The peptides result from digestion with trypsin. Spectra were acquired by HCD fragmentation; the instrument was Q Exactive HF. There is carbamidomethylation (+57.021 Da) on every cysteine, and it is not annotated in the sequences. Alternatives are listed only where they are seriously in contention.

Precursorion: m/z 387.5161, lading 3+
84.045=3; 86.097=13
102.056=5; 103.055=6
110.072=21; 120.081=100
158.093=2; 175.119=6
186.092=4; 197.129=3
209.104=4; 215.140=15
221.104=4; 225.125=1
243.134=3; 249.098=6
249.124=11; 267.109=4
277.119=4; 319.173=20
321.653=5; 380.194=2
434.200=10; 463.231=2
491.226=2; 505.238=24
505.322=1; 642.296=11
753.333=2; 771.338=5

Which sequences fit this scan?
1. FEIEHADGSR | firm, 99%

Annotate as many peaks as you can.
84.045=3 immonium E-H2O; 86.097=13 immonium L/I
102.056=5 immonium E; 103.055=6 ?
110.072=21 immonium H; 120.081=100 immonium F
158.093=2 y_1-NH3; 175.119=6 y_1
186.092=4 ?; 197.129=3 ?
209.104=4 int(HA); 215.140=15 int(EI-CO)
221.104=4 ?; 225.125=1 int(EI-H2O)
243.134=3 int(EI); 249.098=6 int(EH-H2O)
249.124=11 a_2; 267.109=4 int(EH)
277.119=4 b_2; 319.173=20 y_3
321.653=5 y_6++; 380.194=2 int(IEH)
434.200=10 y_4; 463.231=2 ?
491.226=2 ?; 505.238=24 y_5
505.322=1 ?; 642.296=11 y_6
753.333=2 y_7-H2O; 771.338=5 y_7

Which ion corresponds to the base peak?
Assignment for m/z 120.081: immonium F, i.e. the immonium ion of phenylalanine.

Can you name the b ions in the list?
b2.

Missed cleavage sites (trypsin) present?
None present.

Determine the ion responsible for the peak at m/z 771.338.
The peak at m/z 771.338 is y_7: the last 7 residues (EHADGSR), charge 1+.